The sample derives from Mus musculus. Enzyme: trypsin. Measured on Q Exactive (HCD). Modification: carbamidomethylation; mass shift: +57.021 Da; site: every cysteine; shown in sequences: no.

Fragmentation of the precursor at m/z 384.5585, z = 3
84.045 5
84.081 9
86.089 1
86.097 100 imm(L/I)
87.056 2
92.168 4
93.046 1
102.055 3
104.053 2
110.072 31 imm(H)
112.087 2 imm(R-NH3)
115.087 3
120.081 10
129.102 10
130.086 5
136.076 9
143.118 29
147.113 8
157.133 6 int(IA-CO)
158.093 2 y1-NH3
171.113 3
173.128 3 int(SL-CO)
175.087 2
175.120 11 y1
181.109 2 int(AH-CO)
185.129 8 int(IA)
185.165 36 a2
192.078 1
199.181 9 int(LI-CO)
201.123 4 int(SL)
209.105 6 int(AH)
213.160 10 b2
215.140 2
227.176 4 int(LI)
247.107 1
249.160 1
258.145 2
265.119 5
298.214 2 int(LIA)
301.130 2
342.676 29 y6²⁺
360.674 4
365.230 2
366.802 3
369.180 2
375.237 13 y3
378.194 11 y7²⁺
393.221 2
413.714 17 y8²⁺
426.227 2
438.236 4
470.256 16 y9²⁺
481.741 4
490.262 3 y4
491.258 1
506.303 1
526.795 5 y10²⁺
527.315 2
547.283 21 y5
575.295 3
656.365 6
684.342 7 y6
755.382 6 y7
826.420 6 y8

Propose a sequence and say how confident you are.
VLIAAHGN[+0.9840]SLR 0.99

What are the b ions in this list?
b2.